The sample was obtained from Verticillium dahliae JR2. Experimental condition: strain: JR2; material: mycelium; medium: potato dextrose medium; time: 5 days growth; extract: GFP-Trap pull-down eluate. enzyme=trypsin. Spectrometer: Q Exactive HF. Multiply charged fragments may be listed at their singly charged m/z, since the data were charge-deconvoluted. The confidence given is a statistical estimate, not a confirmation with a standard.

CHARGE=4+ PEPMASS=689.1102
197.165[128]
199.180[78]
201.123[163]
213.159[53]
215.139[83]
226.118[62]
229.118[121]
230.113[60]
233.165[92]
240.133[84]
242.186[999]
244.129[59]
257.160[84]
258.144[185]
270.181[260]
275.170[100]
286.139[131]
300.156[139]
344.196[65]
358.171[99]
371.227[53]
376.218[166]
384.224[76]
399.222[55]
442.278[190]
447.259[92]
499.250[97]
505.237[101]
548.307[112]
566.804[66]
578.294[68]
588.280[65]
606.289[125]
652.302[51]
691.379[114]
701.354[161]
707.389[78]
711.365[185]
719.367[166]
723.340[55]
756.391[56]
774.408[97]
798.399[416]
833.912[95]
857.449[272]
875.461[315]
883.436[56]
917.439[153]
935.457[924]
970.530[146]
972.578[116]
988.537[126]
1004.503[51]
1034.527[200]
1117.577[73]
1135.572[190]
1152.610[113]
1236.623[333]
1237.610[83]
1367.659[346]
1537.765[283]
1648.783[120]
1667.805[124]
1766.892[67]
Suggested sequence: (+57.02)-VINDKFTIVEGLMTTVHSYTATQK
Reliability: 70%
Measured neutral mass: 2752.412 Da
Ions assigned:
275.17 y2
376.22 y3
447.26 y4
548.31 y5
711.37 y6
798.40 y7
935.46 y8
1034.53 y9
1135.57 y10
1236.62 y11
1367.66 y12
1537.77 y14
833.91 y15^2
883.44 y16^2
270.18 b2
384.22 b3
499.25 b4
774.41 b6
875.46 b7
988.54 b8
257.16 y2-H2O
258.14 y2-NH3
917.44 y8-H2O
1648.78 y15-H2O
857.45 b7-H2O
970.53 b8-H2O
242.19 a2
201.12 TV internal
213.16 IV internal
215.14 TI internal
229.12 VE internal
230.11 TQ internal
244.13 DK internal
286.14 VEG internal
300.16 EGL internal
358.17 NDK internal
399.22 IVEG internal
505.24 NDKF internal